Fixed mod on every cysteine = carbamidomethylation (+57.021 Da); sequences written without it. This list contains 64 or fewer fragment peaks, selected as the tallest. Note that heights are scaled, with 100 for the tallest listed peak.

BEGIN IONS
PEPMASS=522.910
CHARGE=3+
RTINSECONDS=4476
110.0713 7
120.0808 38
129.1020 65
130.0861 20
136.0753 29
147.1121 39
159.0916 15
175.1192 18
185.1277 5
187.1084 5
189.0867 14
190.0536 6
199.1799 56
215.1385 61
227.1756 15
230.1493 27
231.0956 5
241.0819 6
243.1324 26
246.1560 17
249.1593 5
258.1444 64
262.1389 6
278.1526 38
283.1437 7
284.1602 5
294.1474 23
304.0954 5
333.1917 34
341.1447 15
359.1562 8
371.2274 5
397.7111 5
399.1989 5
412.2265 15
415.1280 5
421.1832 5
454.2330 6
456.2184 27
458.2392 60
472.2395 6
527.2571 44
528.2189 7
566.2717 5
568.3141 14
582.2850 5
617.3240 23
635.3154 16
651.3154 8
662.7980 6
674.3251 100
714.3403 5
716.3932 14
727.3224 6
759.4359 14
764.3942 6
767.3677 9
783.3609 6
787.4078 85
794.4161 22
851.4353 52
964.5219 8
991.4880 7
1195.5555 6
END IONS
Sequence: IEEGM(+15.99)DQINKDMK
Conf.: 80%
Alternatives: IEEGMDQINKDM(+15.99)K (confidence 20%)
Precursor neutral mass: 1565.708 Da
Identified fragments (top candidate): y(1)-H2O+ = 129.10, y(1)-NH3+ = 130.09, y(1)+ = 147.11, a(2)+ = 215.14, b(2)+ = 243.13, y(2)+ = 278.15, y(5)+ = 635.32, y(11)++ = 662.80, y(12)++ = 727.32, y(8)+ = 991.49, y(10)+ = 1195.56
Likely co-fragmented peptide: SGIIFAGHDK/2 at m/z 522.78, with b(3)+ = 258.14, y(2)+ = 262.14, b(4)+ = 371.23, y(3)+ = 399.20, y(4)+ = 456.22, y(5)+ = 527.26, y(6)+ = 674.33, y(7)+ = 787.41

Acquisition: The study's record names Macaca mulatta and Rattus norvegicus. Experimental condition: material: dorsolateral prefrontal cortex; time: 19.5 years of age; age group: aged, low tau phosphorylation; extract: heat-stable fraction, total lysate (unenriched). Protease used: trypsin. Mass spectrometer: Q Exactive.